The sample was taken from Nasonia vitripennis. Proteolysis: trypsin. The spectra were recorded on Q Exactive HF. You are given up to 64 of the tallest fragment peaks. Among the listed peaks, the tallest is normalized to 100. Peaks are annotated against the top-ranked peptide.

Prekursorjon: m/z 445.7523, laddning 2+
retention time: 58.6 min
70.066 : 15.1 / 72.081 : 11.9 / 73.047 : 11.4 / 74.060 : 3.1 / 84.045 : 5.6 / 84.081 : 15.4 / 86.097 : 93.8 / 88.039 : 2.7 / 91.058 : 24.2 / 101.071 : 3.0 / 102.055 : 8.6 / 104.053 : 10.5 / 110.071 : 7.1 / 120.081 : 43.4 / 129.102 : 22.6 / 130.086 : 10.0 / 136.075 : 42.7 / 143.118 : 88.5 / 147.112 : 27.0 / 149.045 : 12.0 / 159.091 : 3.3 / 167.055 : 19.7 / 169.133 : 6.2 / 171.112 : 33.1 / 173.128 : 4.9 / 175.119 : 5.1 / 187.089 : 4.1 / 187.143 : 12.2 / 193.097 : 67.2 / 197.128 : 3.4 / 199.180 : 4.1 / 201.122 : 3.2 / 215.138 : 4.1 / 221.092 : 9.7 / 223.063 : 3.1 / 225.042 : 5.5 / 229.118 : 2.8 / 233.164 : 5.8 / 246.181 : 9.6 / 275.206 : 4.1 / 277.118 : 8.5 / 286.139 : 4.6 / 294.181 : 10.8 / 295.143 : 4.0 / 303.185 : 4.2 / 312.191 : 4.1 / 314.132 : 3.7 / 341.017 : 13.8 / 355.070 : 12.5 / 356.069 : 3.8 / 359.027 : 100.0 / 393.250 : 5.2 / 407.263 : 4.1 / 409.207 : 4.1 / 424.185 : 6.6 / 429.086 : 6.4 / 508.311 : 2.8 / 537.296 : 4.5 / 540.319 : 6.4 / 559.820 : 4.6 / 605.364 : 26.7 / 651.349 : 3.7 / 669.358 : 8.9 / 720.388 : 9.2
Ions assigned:
y1 +K	147.11
y2 +F	294.18
y3 +L	407.26
y4 +T	508.31
y5 +P	605.36
y5 2+	303.19
y6 +D	720.39
b2 +GL	171.11
b3 +D	286.14
y1-H2O	129.10
y1-NH3	130.09
a2	143.12
TL-CO internal	187.14
TL-H2O internal	197.13
LD-CO internal	201.12
TL internal	215.14
LD internal	229.12
PTL internal	312.19
DPT internal	314.13
P immonium	70.07
T immonium	74.06
K-NH3 immonium	84.08
L/I immonium	86.10
D immonium	88.04
F immonium	120.08
Putative IDs: {"GLDPTLFK": 0.99}
Calculated monoisotopic mass: 889.4909 Da | Error: -1.0 ppm | Share of listed intensity explained: 48% | Bonds covered: 6 of 7 | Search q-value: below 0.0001 | Protein: B3/B4 tRNA-binding domain-containing protein (100122893, A0A7M7G709) | Position in protein: 34-41 | Observed mass: 889.490 Da | Order not shown by the fragments: G1-L2